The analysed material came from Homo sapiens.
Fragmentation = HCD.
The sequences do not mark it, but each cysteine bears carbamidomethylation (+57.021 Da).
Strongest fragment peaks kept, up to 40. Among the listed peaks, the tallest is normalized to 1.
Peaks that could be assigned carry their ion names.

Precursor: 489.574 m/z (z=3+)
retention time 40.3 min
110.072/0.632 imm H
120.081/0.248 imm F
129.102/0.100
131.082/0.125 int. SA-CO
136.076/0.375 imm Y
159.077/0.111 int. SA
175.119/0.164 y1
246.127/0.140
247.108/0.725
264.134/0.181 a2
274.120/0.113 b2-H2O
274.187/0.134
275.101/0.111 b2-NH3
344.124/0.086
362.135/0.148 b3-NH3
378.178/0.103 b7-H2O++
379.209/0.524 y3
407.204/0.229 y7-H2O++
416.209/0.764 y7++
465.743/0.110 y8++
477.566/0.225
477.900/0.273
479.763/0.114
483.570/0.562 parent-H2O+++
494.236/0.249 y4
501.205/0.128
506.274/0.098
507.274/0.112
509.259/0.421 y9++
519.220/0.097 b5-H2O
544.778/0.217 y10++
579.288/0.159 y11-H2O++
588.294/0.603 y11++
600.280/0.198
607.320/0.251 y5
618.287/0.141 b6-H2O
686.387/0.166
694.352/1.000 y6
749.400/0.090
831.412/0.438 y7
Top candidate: QYSASVHSLDGFR (0.99)
Calculated mass: 1465.6950 Da | Organism: Homo sapiens | Neutral mass: 1465.700 Da